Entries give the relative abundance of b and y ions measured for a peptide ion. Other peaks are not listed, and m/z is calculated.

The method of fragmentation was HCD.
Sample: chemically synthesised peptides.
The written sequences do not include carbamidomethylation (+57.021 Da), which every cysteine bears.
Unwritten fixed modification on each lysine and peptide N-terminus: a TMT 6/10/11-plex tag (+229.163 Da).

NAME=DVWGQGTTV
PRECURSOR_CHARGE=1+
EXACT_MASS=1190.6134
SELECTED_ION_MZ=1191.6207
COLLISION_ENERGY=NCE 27
# m/z (Th)|rel. int.|Ion
345.197|54.0|b1
444.266|72.0|b2
505.262|3.0|y5
562.283|7.0|y6
630.345|100.0|b3
687.366|53.0|b4
748.362|19.0|y7
815.425|93.0|b5
847.431|8.0|y8
872.446|38.0|b6
973.494|58.0|b7
1074.542|50.0|b8

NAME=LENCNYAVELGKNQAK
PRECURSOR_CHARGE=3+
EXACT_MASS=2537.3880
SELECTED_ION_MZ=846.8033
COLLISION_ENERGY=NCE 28
# m/z (Th)|rel. int.|Ion
343.254|52.2|b1
376.276|56.5|y1
447.313|34.8|y2
472.297|52.2|b2
523.840|21.7|y5++
552.351|56.5|y6++
575.371|21.7|y3
586.340|13.0|b3
608.893|100.0|y7++
673.414|56.5|y8++
689.414|39.1|y4
722.948|26.1|y9++
746.370|13.0|b4
758.467|34.8|y10++
897.020|8.7|y12++
925.498|30.4|b12++
977.035|8.7|y13++
982.519|17.4|b13++
1023.477|13.0|b6
1034.057|34.8|y14++
1046.548|17.4|b14++
1082.067|26.1|b15++
1094.514|13.0|b7
1098.578|34.8|y15++
1103.694|26.1|y6
1216.778|13.0|y7
1322.625|13.0|b9

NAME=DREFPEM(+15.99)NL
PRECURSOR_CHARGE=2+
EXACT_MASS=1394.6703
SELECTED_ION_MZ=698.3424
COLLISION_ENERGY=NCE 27
# m/z (Th)|rel. int.|Ion
246.145|26.1|y2
345.197|45.6|b1
393.180|19.6|y3
502.256|93.5|b6++
526.247|15.2|y8++
575.774|50.0|b7++
619.276|78.3|y5
630.341|41.3|b3
632.795|100.0|b8++
766.344|32.6|y6
777.409|63.1|b4
1051.488|19.6|y8
1150.540|23.9|b7

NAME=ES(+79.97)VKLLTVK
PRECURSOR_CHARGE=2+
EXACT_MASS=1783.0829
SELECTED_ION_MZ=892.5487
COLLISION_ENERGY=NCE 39
# m/z (Th)|rel. int.|Ion
359.213|37.0|b1
376.276|100.0|y1
475.344|32.0|y2
526.211|3.0|b2
576.392|49.0|y3
580.413|9.0|y6++
629.947|15.0|y7++
689.476|30.0|y4
802.560|23.0|y5
1159.818|6.0|y6
1258.886|5.0|y7

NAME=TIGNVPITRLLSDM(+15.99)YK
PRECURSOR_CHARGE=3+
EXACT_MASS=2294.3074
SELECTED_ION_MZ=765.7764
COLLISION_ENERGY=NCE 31
# m/z (Th)|rel. int.|Ion
376.276|16.7|y1
686.374|33.3|y3
714.435|33.3|b5
791.447|16.7|y11++
805.477|100.0|b13++

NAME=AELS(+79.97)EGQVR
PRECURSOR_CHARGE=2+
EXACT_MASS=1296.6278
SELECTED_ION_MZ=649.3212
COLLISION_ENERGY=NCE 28
# m/z (Th)|rel. int.|Ion
175.119|100.0|y1
274.187|30.0|y2
301.207|41.0|b1
402.246|17.0|y3
430.250|62.0|b2
459.267|91.0|y4
543.334|27.0|b3
588.310|83.0|y5
839.375|10.0|b5
1123.523|12.0|b8